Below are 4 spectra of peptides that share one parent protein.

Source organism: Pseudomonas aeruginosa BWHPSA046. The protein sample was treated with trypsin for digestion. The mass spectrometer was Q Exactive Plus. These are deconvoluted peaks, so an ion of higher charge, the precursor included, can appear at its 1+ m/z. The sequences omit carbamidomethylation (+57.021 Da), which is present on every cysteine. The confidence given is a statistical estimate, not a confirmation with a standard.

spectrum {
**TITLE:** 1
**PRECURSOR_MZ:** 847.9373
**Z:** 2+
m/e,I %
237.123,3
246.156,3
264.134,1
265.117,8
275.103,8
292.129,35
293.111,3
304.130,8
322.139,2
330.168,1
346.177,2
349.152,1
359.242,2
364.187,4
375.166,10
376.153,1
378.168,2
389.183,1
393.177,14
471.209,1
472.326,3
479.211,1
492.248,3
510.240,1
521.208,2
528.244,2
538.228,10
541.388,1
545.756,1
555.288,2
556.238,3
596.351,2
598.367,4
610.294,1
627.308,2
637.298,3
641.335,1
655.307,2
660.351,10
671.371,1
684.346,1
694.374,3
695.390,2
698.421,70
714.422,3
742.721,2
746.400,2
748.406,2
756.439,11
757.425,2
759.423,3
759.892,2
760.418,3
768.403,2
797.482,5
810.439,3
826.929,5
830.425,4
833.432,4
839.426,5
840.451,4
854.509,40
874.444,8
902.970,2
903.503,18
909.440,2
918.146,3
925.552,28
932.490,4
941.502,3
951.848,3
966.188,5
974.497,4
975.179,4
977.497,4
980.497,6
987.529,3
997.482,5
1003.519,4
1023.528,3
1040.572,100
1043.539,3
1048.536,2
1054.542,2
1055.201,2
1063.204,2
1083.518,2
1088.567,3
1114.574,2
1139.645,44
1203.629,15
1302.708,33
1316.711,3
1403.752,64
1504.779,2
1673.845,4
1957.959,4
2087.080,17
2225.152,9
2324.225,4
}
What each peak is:
246.156 y2+ +AR
359.242 y3+ +L
472.326 y4+ +L
698.421 y6+ +PE
797.482 y7+ +V
854.509 y8+ +G
925.552 y9+ +A
1040.572 y10+ +D
1139.645 y11+ +V
1302.708 y12+ +Y
1403.752 y13+ +T
292.129 b2+ +YQ
393.177 b3+ +T
556.238 b4+ +Y
655.307 b5+ +V
275.103 b2-NH3+
375.166 b3-H2O+
376.153 b3-NH3+
538.228 b4-H2O+
637.298 b5-H2O+
264.134 a2+
528.244 a4+
839.426 precursor-NH3++
237.123 TY-CO internal
265.117 TY internal
346.177 TYV-H2O internal
364.187 TYV internal
378.168 YVD internal
479.211 TYVD internal
492.248 QTYV internal
Suggested sequence: YQTYVDAGVPELLAR
Match confidence: 99%

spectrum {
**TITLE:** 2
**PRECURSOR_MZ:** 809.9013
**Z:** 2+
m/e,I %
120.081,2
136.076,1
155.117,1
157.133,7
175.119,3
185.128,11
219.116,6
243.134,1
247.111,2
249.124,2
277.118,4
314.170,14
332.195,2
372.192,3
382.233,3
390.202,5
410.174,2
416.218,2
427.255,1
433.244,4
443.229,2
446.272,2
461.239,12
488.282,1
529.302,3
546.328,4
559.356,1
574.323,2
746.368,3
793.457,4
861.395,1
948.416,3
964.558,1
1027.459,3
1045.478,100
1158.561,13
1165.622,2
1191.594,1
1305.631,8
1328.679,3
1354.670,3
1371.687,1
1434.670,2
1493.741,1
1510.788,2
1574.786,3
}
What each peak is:
175.119 y1+ +R
488.282 y4+ +LAE
746.368 y6+ +EE
861.395 y7+ +D
948.416 y8+ +S
1045.478 y9+ +P
1158.561 y10+ +L
1305.631 y11+ +F
1434.670 y12+ +E
185.128 b2+ +AL
314.170 b3+ +E
461.239 b4+ +F
574.323 b5+ +L
1027.459 y9-H2O+
443.229 b4-H2O+
157.133 a2+
433.244 a4+
546.328 a5+
243.134 LE internal
249.124 EF-CO internal
277.118 EF internal
372.192 LEF-H2O internal
390.202 LEF internal
120.081 immonium F
Suggested sequence: ALEFLPSDEELAER
Match confidence: 99%

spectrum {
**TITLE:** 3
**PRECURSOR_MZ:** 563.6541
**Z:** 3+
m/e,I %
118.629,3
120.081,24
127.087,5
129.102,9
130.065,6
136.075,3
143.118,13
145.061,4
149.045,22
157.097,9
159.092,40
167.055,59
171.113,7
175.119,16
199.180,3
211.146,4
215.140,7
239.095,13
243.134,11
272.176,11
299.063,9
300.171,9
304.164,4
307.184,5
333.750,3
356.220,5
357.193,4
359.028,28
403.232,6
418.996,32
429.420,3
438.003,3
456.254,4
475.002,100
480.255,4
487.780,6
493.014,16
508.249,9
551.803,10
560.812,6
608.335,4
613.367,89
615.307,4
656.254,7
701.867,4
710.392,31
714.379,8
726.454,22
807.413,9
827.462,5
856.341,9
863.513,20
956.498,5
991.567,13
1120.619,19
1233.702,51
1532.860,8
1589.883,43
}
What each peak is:
175.119 y1+ +R
304.164 y2+ +E
403.232 y3+ +V
613.367 y5+ +PL
307.184 y5++
726.454 y6+ +L
863.513 y7+ +H
991.567 y8+ +Q
1120.619 y9+ +E
560.812 y9++
1233.702 y10+ +L
710.392 y11++ +W
1532.860 y12+ +L
1589.883 y13+ +G
157.097 b2+ +VG
456.254 b4+ +LW
487.780 y8-NH3++
551.803 y9-H2O++
701.867 y11-NH3++
129.102 a2+
143.118 GL-CO internal
171.113 GL internal
211.146 LP internal
215.140 LE-CO internal
243.134 LE internal
272.176 LW-CO internal
300.171 LW internal
357.193 GLW internal
508.249 LEQH internal
159.092 immonium W
Suggested sequence: VGLWLEQHLPLVER
Match confidence: 99%

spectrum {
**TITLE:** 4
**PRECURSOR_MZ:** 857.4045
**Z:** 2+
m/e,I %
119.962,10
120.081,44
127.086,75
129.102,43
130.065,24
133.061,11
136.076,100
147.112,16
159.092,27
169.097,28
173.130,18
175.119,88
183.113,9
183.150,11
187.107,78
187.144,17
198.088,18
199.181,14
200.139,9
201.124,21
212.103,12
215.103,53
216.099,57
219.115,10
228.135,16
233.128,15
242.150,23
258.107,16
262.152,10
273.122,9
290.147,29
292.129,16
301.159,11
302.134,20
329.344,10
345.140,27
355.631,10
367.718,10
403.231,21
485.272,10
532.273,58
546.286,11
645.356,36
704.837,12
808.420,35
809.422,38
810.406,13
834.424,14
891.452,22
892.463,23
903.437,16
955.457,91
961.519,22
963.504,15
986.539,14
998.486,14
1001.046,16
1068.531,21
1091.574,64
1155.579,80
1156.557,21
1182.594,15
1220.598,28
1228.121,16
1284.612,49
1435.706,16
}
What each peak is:
175.119 y1+ +R
290.147 y2+ +D
403.231 y3+ +I
532.273 y4+ +E
645.356 y5+ +L
808.420 y6+ +Y
955.457 y7+ +M[Oxidation]
1068.531 y8+ +L
1155.579 y9+ +S
1284.612 y10+ +E
215.103 b2+ +DV
302.134 b3+ +S
273.122 y2-NH3+
891.452 y7-CH4SO+
1091.574 y9-CH4SO+
1435.706 y12-CH4SO+
187.107 a2+
173.130 SL-CO internal
183.113 SL-H2O internal
198.088 SQ-H2O internal
201.124 SL internal
216.099 SQ internal
258.107 QE internal
345.140 SQE internal
136.076 immonium Y
892.463 y7-CH4SO+ M+1
Suggested sequence: DVSQESLM[Oxidation]YLEIDR
Match confidence: 99%

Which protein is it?
NAD-specific glutamate dehydrogenase (gdhB, Q9HZE0).